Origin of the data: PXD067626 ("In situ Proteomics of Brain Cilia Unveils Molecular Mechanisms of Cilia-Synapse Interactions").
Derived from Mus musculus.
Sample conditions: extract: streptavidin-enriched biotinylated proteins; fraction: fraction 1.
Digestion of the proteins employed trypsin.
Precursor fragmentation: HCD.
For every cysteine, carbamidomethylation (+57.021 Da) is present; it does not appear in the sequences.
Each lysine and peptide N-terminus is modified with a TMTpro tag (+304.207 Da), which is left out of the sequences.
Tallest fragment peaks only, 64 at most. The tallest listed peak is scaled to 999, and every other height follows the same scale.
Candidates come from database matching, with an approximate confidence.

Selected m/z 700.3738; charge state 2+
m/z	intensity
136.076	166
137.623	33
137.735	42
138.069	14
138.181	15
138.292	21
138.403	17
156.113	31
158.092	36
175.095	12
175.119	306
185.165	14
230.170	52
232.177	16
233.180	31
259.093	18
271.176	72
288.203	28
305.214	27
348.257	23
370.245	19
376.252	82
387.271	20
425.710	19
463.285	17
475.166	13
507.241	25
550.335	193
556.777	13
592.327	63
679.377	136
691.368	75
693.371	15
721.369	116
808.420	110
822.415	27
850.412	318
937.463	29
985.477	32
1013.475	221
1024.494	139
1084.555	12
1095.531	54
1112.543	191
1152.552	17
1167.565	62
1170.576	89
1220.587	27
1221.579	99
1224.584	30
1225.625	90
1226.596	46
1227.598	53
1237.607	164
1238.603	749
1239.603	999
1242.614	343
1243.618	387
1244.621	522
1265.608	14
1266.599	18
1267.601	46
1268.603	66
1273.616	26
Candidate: ASEEEYVIR - 99%
Modifications: only the fixed ones; Formula: C55[13C]7H99N13[15N]2O21; Theoretical neutral mass: 1398.7315 Da; Mass error: +1.1 ppm; Intensity explained: 38%; Backbone bonds with an ion: 8 of 8; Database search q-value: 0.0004; Protein: Rho guanine nucleotide exchange factor 6 (Arhgef6, Q8K4I3); Protein positions: 638-646; Taxon: Mus musculus; Precursor neutral mass: 1398.733 Da
Ions assigned: 136.076 [imm Y] | 158.092 [y1-NH3] | 175.119 [y1] | 271.176 [y2-NH3] | 288.203 [y2] | 305.214 [cleaved tag] | 348.257 [a1] | 370.245 [y3-NH3] | 376.252 [b1] | 387.271 [y3] | 463.285 [b2] | 475.166 [int(SEEE)] | 550.335 [y4] | 592.327 [b3] | 679.377 [y5] | 691.368 [precursor-H2O 2+] | 693.371 [a4] | 721.369 [b4] | 808.420 [y6] | 822.415 [a5] | 850.412 [b5] | 937.463 [y7] | 985.477 [a6] | 1013.475 [b6] | 1024.494 [y8] | 1084.555 [a7] | 1112.543 [b7] | 1225.625 [b8]